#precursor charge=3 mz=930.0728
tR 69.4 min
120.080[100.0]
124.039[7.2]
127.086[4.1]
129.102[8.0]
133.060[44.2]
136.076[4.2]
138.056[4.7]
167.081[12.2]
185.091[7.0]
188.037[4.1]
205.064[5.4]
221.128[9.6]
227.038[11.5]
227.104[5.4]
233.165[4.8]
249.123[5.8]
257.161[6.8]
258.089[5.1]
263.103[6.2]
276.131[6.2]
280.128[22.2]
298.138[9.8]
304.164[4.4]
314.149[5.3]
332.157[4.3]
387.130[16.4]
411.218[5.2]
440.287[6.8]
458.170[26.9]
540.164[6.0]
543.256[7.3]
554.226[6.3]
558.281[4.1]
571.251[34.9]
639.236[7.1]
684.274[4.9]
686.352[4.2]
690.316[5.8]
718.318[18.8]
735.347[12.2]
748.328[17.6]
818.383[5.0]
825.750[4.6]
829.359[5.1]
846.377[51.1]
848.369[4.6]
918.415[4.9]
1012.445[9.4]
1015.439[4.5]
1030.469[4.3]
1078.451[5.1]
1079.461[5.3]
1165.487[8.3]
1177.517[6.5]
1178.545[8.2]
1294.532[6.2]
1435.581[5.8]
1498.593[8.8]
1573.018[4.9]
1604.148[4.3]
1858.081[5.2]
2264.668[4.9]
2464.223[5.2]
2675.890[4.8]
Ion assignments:
- y1, 133.060
- y2, 280.128
- y6, 748.328
- y8, 918.415
- y9, 1078.451
- y10, 1165.487
- y11, 1294.532
- y13, 1498.593
- b2, 258.089
- b3, 387.130
- b4, 458.170
- b5, 571.251
- b6, 718.318
- b7, 846.377
- b9, 1030.469
- b10, 1177.517
- y2-NH3, 263.103
- b7-NH3, 829.359
- b9-H2O, 1012.445
- a5, 543.256
- a7, 818.383
- int(PS-H2O), 167.081
- int(PS), 185.091
- int(GM(ox)), 205.064
- int(TF-CO), 221.128
- int(PE), 227.104
- int(TF), 249.123
- int(FQ), 276.131
- int(PEA), 298.138
- int(PSF-H2O), 314.149
- int(PSF), 332.157
- int(PEAL), 411.218
- int(PEALFQ), 686.352
- imm. F, 120.080
- y9 isotope, 1079.461
Proposed peptide: C(cam)PEALFQPSFLGM(ox)ESC(cam)GIHETTFN (0.99)
Calculated monoisotopic mass: 2787.1979 Da | Mass error: -0.5 ppm | Explained intensity: 75% | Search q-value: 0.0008 | Neutral mass: 2787.197 Da | Cleavage: one end was not made by the enzyme | Stretches of unproven order: C1-P2, P8-S9, G12-M13, G17-I18, H19-T22

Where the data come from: The specimen is from Homo sapiens. Host proteins taking part in repair of hepatitis B virus relaxed circular DNA into cccDNA were sought with an in vitro repair system. Streptavidin beads carrying biotinylated HBV rcDNA, or beads without rcDNA as control, were incubated with HepG2-NTCP-K7 cell extract, and the bound proteins were identified by mass spectrometry. The sample: strain: HepG2-NTCP-K7; material: cell extract; time: 5 min; extract: streptavidin bead pull-down, urea elution. Enzyme used for proteolysis: trypsin. Peptides were fragmented with HCD and the spectra were recorded on Orbitrap Exploris 480.